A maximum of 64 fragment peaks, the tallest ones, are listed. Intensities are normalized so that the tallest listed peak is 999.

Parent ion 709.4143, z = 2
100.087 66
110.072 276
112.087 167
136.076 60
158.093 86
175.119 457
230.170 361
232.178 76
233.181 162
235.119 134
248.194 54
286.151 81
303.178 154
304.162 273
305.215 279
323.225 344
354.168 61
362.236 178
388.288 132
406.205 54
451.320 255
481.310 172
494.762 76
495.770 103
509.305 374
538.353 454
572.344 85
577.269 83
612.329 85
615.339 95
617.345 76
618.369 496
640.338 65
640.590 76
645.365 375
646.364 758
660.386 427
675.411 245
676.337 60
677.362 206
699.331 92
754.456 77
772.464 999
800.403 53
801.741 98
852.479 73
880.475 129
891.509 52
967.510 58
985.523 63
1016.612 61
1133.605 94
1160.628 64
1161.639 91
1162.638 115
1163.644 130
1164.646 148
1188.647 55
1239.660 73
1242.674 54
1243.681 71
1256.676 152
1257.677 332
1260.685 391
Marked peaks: y1 +K[TMTpro] (451.320) | y2 +S (538.353) | y3 +H (675.411) | y4 +P (772.464) | b1 +[TMTpro]-G (362.236) | b2 +F (509.305) | b3 +H (646.364) | b5 +PH (880.475) | b6 +S (967.510) | y4-18 (754.456) | y5-18 (891.509) | a2 (481.310) | a3 (618.369) | a5 (852.479) | H immonium (110.072) | intact tag (305.215)
Possible sequences:
- [TMTpro]-GFHPHSK[TMTpro]	confident, 99%
Modified residues: a TMTpro tag on the N-terminus and a TMTpro tag on K7
Molecular formula: C53[13C]14H102N14[15N]4O15
Monoisotopic mass: 1416.8123 Da
Precursor error: +1.2 ppm
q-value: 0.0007
Protein: STAM-binding protein (STAMBP, O95630)
Residues: 394-400

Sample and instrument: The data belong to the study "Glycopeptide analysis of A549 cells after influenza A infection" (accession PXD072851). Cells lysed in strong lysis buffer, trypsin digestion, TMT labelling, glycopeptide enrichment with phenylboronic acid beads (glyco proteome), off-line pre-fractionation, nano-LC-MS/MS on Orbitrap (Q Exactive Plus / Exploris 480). Digested with trypsin. Fragmentation = HCD.